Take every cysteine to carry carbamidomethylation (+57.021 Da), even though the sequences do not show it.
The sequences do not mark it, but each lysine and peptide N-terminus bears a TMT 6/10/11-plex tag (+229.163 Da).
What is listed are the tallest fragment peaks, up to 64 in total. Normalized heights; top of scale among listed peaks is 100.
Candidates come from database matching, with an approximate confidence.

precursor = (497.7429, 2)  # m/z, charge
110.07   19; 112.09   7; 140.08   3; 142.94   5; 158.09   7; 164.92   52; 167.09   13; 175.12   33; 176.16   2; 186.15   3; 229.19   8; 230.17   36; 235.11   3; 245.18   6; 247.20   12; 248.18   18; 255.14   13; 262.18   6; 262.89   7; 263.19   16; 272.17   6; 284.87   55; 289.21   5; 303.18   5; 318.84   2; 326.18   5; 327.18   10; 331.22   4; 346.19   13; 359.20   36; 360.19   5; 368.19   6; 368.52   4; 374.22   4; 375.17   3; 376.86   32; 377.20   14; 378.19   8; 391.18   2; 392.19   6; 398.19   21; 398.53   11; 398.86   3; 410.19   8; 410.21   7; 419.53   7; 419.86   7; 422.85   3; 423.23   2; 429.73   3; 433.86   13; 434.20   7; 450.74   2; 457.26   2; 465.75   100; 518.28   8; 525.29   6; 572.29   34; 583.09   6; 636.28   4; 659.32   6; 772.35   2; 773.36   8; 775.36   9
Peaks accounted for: 175.12 is y1, 272.17 is y2, 359.20 is y3, 374.22 is b2, 636.28 is b4, 158.09 is y1-NH3, 255.14 is y2-NH3, 457.26 is b3-CH4SO, 572.29 is b4-CH4SO, 659.32 is b5-CH4SO, 289.21 is a1, 465.75 is parent-CH4SO++, 112.09 is Imm-R-NH3, 230.17 is intact tag
Best match: SGM[+15.9949]DSPR
Match confidence: 0.90
Molecular formula: C36[13C]4H68N11[15N]O15S
Theoretical neutral mass: 993.4752 Da
Precursor error: -4.0 ppm
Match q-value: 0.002
Source protein: WAS/WASL-interacting protein family member 1 (Wipf1, Q8K1I7)
Species: Mus musculus
Observed mass: 993.471 Da
Stretches of unproven order: S1-G2, M3-D4

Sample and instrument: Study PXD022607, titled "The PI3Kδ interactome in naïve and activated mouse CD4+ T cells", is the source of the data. The sample comes from Mus musculus. Sample details: material: CD4+ T cell blasts; extract: streptavidin affinity purification; mixed: p110δ-AviTag vs control pull-down, unstimulated vs TCR-stimulated. The protease used was trypsin. Data were collected with HCD fragmentation on Q Exactive Plus.